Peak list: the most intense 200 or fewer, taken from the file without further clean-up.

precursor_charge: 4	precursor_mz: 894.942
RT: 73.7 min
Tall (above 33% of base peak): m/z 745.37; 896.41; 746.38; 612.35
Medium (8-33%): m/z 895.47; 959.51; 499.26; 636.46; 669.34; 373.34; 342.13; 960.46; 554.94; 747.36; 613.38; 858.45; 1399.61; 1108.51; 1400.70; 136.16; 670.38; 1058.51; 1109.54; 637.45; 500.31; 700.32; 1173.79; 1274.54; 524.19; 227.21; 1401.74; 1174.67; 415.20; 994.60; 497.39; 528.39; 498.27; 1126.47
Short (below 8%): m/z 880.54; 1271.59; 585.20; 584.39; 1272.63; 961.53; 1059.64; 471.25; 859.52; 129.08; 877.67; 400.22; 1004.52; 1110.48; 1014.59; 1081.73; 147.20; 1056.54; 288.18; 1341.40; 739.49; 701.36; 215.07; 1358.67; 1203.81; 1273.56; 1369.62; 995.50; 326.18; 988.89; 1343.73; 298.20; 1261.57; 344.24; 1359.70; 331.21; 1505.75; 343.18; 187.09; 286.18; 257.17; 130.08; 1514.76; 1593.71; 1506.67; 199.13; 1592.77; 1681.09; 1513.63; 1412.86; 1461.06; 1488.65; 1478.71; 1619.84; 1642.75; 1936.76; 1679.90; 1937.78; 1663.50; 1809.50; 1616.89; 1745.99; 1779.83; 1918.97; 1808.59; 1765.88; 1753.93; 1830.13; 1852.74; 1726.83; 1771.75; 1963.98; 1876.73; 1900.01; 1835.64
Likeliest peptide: RGWVLGPNNNYSFSSQQQNPEDVTIPSTELAK
ID confidence: confident, 99%
Could also be: -
Mods: none; Elemental formula: C156H238N44O53; Matched intensity: 59%; Bonds covered: 20 of 31; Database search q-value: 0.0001; Order not fixed by the main ion series: R1-W3, P7-N8, S15-Q18, P20-E21, P26-E29, L30-A31
Identified fragments:
imm(Y): 136.16
y1+: 147.20
y3+: 331.21
y7++: 373.34
b3+: 400.22
b4+: 499.26
b4+ iso1: 500.31
b10++: 554.94
b5+: 612.35
b5+ iso1: 613.38
b11++: 636.46
b6+: 669.34
b6+ iso1: 670.38
y13++: 700.32
y7+: 745.37
y7+ iso1: 746.38
y8+: 858.45
y8+ iso1: 859.52
b8+: 880.54
y9+: 959.51
y9+ iso1: 960.46
b9+: 994.60
b9+ iso1: 995.50
y10+: 1058.51
y10+ iso1: 1059.64
b10+: 1108.51
b10+ iso1: 1109.54
y11+: 1173.79
y11+ iso1: 1174.67
b11+: 1271.59
b11+ iso1: 1272.63
b12+: 1358.67
b12+ iso1: 1359.70
y13+: 1399.61
y13+ iso1: 1400.70
b13+: 1505.75
b13+ iso1: 1506.67
y14+: 1513.63
b14+: 1592.77

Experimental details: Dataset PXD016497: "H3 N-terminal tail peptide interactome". The origin of the sample is Xenopus laevis. Sample conditions: material: egg extract; extract: biotinylated H3.3 N-terminal tail peptide pull-down, streptavidin beads. Protease for the digest: trypsin. The mass spectrometer used was Orbitrap Fusion, with HCD as the fragmentation method. Fragment masses are of low resolution, good to about 0.5 m/z.